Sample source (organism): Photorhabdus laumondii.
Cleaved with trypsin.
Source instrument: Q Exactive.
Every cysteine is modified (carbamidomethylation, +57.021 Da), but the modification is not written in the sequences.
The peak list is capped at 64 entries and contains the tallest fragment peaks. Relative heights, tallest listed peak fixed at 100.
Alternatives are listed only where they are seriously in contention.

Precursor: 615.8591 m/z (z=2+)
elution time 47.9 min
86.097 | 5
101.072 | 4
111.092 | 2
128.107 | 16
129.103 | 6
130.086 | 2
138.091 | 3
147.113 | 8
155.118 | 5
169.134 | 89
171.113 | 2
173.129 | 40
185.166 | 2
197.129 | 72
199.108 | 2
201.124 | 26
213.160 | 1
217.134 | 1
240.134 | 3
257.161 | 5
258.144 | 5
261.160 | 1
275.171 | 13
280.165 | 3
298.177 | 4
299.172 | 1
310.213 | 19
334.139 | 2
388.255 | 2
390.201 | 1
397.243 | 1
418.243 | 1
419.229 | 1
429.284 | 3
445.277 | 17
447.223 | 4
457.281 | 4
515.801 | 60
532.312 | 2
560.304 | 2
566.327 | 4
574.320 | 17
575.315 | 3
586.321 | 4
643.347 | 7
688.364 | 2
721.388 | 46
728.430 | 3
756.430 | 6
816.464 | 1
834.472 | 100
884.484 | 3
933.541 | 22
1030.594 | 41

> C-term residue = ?
Lysine, K.

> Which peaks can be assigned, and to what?
ion	m/z
y1	147.113
y2	275.171
y3	388.255
y4	445.277
y5	574.320
y6	721.388
y7	834.472
y8	933.541
y9	1030.594
y9^2	515.801
y10^2	566.327
b2	201.124
b3	298.177
b4	397.243
y1-H2O	129.103
y1-NH3	130.086
y2-H2O	257.161
y2-NH3	258.144
y7-H2O	816.464
b3-H2O	280.165
a2	173.129
int(PV-CO)	169.134
int(GI)	171.113
int(VL-CO)	185.166
int(PV)	197.129
int(TP)	199.108
int(VL)	213.160
int(LF)	261.160
int(GIQ)	299.172
int(PVL)	310.213
int(FEG)	334.139
int(LFE)	390.201
int(LFEG)	447.223
int(PVLF)	457.281
int(PVLFE)	586.321
int(PVLFEG)	643.347
immonium L/I	86.097
immonium Q	101.072
y5 13C	575.315

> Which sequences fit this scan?
VTPVLFEGIQK (0.99)

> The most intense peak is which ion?
m/z 834.472 is due to y7, that is, the last 7 residues (LFEGIQK), charge 1+.

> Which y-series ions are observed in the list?
y1, y2, y3, y4, y5, y6, y7, y8, y9 and y10.